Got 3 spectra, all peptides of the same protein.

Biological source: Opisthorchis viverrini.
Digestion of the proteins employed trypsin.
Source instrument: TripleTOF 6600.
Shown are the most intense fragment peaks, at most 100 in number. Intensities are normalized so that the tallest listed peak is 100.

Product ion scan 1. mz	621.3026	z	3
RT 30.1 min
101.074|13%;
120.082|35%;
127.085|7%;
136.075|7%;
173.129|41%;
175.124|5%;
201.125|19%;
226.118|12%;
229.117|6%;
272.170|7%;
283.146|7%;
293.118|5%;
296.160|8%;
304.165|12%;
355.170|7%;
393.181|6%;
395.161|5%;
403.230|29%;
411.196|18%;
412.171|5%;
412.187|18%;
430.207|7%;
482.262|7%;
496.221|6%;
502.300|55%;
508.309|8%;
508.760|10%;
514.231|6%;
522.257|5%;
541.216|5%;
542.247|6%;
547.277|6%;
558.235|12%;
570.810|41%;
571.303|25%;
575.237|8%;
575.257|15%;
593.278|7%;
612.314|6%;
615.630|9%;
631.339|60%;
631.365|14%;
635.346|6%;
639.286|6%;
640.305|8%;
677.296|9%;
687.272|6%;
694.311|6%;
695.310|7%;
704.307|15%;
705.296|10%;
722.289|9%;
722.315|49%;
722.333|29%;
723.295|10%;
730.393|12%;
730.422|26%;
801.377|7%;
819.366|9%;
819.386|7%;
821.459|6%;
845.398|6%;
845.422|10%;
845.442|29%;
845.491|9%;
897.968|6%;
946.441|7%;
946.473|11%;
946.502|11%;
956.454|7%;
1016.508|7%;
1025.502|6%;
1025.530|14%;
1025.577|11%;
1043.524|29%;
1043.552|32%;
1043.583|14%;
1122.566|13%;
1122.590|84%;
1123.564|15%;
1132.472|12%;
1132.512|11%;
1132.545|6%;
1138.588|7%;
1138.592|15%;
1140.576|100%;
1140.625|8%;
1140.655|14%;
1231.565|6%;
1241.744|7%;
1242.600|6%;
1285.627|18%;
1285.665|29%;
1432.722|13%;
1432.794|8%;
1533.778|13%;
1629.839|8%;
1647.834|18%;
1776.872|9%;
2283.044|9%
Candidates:
#1 GPQEYFPPTDVEVVER, probability 99%
Annotated peaks: immonium F (120.082) | a2 (127.085) | immonium Y (136.075) | internal VE-CO (201.125) | internal PQ (226.118) | internal VE (229.117) | internal PPT (296.160) | y2 (304.165) | b4-NH3 (395.161) | y3 (403.230) | b4 (412.187) | y4 (502.300) | internal PTDVE (542.247) | y10++ (570.810) | b5 (575.237) | parent-NH3+++ (615.630) | y5 (631.339) | b6-H2O (704.307) | b6-NH3 (705.296) | b6 (722.315) | y6 (730.422) | b7 (819.366) | y14-H2O++ (845.398) | y7 (845.442) | y8 (946.473) | y9-H2O (1025.530) | y9 (1043.524) | y10-H2O (1122.590) | y10-NH3 (1123.564) | b10 (1132.512) | y10 (1140.576) | b11 (1231.565) | y12-H2O (1432.722)

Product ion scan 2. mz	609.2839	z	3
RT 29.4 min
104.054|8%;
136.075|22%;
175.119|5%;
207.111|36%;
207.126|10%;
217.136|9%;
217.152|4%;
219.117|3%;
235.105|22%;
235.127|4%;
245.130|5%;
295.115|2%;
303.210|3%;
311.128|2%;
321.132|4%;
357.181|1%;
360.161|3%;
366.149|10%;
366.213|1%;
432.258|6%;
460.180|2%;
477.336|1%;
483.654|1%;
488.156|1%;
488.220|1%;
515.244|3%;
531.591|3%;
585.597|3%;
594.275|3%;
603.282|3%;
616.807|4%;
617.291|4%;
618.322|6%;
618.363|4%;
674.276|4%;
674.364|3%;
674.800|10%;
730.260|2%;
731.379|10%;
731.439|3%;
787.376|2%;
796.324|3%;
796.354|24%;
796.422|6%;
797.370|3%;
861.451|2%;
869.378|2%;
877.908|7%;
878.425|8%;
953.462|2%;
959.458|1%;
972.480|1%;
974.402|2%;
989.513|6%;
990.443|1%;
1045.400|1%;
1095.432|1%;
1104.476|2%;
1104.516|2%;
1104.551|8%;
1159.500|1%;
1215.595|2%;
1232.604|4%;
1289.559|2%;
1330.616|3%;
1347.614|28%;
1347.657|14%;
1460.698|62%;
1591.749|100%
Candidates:
#1 AYMLDQDEELWEKR, probability 99%
Annotated peaks: immonium M (104.054) | immonium Y (136.075) | y1 (175.119) | a2 (207.111) | internal ML-CO (217.136) | b2 (235.105) | internal ML (245.130) | y2 (303.210) | internal MLD (360.161) | b3 (366.149) | y5++ (366.213) | y3 (432.258) | internal MLDQ (488.220) | parent-H2O+++ (603.282) | y9++ (616.807) | y12-H2O++ (787.376) | y13-NH3++ (869.378) | y13++ (877.908) | y7-NH3 (972.480) | y7 (989.513) | b9 (1095.432) | y8 (1104.516) | y9 (1232.604) | y10-NH3 (1330.616) | y10 (1347.614) | y11 (1460.698) | y12 (1591.749)

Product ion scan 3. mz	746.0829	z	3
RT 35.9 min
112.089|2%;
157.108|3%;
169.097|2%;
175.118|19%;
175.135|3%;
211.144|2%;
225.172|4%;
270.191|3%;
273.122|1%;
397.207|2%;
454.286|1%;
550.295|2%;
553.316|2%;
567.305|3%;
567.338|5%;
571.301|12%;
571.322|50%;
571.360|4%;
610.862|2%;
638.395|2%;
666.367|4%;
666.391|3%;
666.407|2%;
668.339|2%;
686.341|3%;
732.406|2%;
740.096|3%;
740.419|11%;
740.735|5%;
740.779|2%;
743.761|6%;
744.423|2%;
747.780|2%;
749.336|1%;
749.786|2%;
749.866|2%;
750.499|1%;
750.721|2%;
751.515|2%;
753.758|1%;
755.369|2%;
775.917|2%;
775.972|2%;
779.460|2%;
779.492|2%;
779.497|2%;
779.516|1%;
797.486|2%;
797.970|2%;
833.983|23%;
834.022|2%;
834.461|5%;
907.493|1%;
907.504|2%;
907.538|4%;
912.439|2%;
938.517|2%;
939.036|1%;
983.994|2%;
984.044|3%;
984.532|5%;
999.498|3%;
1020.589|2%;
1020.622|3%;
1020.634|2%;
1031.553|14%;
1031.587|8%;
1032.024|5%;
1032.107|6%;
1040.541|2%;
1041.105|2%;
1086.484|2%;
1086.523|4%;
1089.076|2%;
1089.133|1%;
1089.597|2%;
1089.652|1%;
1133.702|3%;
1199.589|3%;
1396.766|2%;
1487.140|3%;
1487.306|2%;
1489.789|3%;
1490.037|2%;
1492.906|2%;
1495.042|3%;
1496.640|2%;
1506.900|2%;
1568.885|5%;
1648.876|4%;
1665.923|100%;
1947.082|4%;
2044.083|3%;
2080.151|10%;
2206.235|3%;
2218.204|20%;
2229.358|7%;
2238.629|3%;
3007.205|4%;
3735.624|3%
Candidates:
#1 RLPAEVIQLLSSSRDPLADR, probability 99%
Annotated peaks: y1-H2O (157.108) | internal PA (169.097) | y1 (175.118) | internal LP (211.144) | b2 (270.191) | y2-NH3 (273.122) | internal PAEV (397.207) | b5-NH3 (550.295) | y5-H2O (553.316) | y5 (571.322) | b11++ (610.862) | a6 (638.395) | b6 (666.391) | y6-H2O (668.339) | y6 (686.341) | parent-H2O+++ (740.096) | parent-NH3+++ (740.419) | b7 (779.492) | b8 (907.538) | y8-NH3 (912.439) | y18++ (984.044) | y9-NH3 (999.498) | b9 (1020.622) | b19++ (1031.553) | y10-NH3 (1086.523) | b10 (1133.702) | y11-NH3 (1199.589) | b15-NH3 (1648.876) | b15 (1665.923) | b18 (1947.082) | b19-H2O (2044.083) | y19 (2080.151)

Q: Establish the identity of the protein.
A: Major vault protein repeat domain-containing protein (T265_16303, A0A074ZRZ8).

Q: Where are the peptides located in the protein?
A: GPQEYFPPTDVEVVER (22-37), AYMLDQDEELWEKR (66-79), RLPAEVIQLLSSSRDPLADR (79-98).

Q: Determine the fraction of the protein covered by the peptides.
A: The peptides cover 49 of the 101 residues, i.e. 49%.